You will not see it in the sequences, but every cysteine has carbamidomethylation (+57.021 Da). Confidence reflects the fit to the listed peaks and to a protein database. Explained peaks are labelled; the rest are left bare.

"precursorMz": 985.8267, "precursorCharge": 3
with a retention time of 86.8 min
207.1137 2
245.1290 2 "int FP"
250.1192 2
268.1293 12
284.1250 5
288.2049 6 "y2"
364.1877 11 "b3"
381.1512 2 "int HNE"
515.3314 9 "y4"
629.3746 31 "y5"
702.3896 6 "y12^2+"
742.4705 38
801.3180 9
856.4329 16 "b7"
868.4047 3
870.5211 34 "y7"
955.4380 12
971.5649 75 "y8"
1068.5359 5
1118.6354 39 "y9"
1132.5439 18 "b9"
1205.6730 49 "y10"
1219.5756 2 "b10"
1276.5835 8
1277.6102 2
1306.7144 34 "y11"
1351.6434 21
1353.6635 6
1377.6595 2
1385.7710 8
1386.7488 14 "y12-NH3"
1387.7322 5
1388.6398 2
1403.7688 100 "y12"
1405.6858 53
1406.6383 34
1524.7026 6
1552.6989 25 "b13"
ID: SLYLQHNEFSGEFPTSFTQLNNLIR (confidence 99%)
Calculated mass: 2954.4563 Da
Error: +0.7 ppm
Explained intensity: 67%
Bonds covered: 13 of 24
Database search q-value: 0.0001

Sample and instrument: Source species: Arabidopsis thaliana. Conditions of this sample: strain: Col-0; material: roots; treatment: naphthyl acetic acid; dose: 5 µM; time: 3 days after treatment (17 days growth); medium: 0.3x Murashige and Skoog, 1% sucrose, liquid; extract: anti-GFP co-immunoprecipitation of crosslinked microsomes. The protease here was trypsin. Tandem mass spectra were obtained on Q Exactive.